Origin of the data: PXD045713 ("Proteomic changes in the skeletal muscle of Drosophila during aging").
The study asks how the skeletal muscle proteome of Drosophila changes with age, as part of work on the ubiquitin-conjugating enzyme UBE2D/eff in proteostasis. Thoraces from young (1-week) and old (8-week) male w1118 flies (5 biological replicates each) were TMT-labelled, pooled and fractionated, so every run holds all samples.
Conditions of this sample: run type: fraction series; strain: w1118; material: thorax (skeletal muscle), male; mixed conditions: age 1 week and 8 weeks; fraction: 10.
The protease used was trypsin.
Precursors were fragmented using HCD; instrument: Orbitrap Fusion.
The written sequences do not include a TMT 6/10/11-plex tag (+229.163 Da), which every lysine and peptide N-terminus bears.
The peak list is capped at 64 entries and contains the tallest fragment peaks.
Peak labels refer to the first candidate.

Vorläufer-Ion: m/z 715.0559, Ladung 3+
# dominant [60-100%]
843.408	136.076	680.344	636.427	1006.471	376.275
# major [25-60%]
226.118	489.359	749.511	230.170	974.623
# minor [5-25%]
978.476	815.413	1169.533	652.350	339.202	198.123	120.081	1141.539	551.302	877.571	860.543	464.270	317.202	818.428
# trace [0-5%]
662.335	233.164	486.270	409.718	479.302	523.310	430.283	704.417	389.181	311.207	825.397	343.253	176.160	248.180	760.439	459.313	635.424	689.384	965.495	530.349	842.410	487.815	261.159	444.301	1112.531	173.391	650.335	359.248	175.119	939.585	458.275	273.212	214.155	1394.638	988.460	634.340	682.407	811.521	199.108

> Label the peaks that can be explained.
376.28,y1
489.36,y2
636.43,y3
749.51,y4
877.57,y5
974.62,y6
487.82,y6++
317.20,b1
464.27,b2
551.30,b3
680.34,b4
843.41,b5
1006.47,b6
1169.53,b7
1394.64,b9
359.25,y1-NH3
860.54,y5-NH3
479.30,y6-NH3++
662.34,b4-H2O
825.40,b5-H2O
988.46,b6-H2O
523.31,a3
652.35,a4
815.41,a5
978.48,a6
1141.54,a7
198.12,int. PQ-CO
226.12,int. PQ
233.16,int. IF-CO
261.16,int. IF
339.20,int. PQI
389.18,int. YPQ
486.27,int. PQIF
120.08,imm(F)
136.08,imm(Y)
230.17,cleaved tag

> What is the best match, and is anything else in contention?
SFSEYYYPQIFLK [0.99]

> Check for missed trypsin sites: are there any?
Missed sites: 0.

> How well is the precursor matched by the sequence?
That is an error of +0.7 ppm, since the calculated m/z is 715.0554.

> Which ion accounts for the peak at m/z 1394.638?
It is b9 at m/z 1394.638: the first 9 residues (SFSEYYYPQ), charge 1+.